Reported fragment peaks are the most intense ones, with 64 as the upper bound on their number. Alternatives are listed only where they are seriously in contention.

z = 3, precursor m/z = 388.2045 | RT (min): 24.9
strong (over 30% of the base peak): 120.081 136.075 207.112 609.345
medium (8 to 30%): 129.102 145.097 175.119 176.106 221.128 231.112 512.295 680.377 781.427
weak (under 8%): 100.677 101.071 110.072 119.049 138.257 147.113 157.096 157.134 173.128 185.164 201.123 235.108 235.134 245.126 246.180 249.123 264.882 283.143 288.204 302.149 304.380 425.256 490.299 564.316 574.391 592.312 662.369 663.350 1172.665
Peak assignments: 175.119 is y1 | 288.204 is y2 | 425.256 is y3 | 512.295 is y4 | 609.345 is y5 | 680.377 is y6 | 781.427 is y7 | 235.108 is b2 | 592.312 is y5-NH3 | 662.369 is y6-H2O | 663.350 is y6-NH3 | 207.112 is a2 | 221.128 is internal FT-CO | 231.112 is internal FT-H2O | 249.123 is internal FT | 110.072 is Imm-H | 120.081 is Imm-F | 136.075 is Imm-Y
First choice: AYFTAPSHIR, high, 99%
Calculated mass: 1161.5931 Da; Intensity explained: 80%; Neutral mass: 1161.592 Da; Order not fixed by the main ion series: A1-Y2

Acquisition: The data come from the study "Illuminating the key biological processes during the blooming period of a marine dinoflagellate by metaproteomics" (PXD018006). The sample derives from Prorocentrum donghaiense. Experimental condition: material: cells (field phytoplankton); setting: coastal sea, dinoflagellate bloom area; extract: tryptic peptides, high-pH reversed-phase fraction. The digesting enzyme was trypsin. Acquisition: HCD on Q Exactive HF.